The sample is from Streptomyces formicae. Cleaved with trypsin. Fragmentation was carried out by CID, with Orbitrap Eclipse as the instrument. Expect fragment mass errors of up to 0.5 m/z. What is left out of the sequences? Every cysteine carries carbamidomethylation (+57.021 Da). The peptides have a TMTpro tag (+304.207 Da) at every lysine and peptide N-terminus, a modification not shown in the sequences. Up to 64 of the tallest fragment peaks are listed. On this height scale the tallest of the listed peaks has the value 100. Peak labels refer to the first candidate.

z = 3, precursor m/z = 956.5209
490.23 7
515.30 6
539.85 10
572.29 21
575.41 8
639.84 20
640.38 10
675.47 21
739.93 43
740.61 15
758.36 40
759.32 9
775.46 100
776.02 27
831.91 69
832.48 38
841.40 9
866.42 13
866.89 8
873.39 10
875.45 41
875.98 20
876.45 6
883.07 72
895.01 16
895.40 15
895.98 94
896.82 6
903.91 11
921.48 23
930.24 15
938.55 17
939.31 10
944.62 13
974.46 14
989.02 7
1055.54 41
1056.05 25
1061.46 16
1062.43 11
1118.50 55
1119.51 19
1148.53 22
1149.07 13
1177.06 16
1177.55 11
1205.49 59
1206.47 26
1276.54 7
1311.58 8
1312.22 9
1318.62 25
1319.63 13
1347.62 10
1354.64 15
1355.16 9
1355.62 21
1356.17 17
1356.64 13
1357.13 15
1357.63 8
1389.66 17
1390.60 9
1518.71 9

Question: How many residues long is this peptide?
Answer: 22 amino acid residues.

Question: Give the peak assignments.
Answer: b3²⁺ at 490.23 | y5 at 515.30 | b4²⁺ at 539.85 | y6 at 572.29 | b5²⁺ at 575.41 | b6²⁺ at 639.84 | b7²⁺ at 675.47 | b8²⁺ at 739.93 | y7 at 758.36 | y7 13C at 759.32 | b9²⁺ at 775.46 | b10²⁺ at 831.91 | b2 or b11-H2O²⁺ at 866.42 | y8 at 873.39 | b11²⁺ at 875.45 | b12-H2O²⁺ at 895.01 | y18²⁺ at 895.40 | b12²⁺ at 903.91 | b13-H2O²⁺ at 938.55 | y9 at 974.46 | b14-H2O²⁺ at 989.02 | b15²⁺ at 1055.54 | y10 at 1061.46 | y10 13C at 1062.43 | y11 at 1118.50 | y11 13C at 1119.51 | b16²⁺ at 1148.53 | b17²⁺ at 1177.06 | y12 at 1205.49 | y12 13C at 1206.47 | b19²⁺ at 1276.54 | b20²⁺ at 1311.58 | y13 at 1318.62 | y13 13C at 1319.63 | y14 at 1389.66 | y14 13C at 1390.60 | y15 at 1518.71

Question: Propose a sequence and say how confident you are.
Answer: EKLVAEAEALSGSTDWGPTAAR - 99%

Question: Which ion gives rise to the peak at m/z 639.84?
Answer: m/z 639.84 is b6²⁺: the first 6 residues (EKLVAE), charge 2+.

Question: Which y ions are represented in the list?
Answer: y5, y6, y7, y8, y9, y10, y11, y12, y13, y14, y15 and y18.

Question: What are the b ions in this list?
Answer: b3, b4, b5, b6, b7, b8, b9, b10, b11, b12, b15, b16, b17, b19 and b20.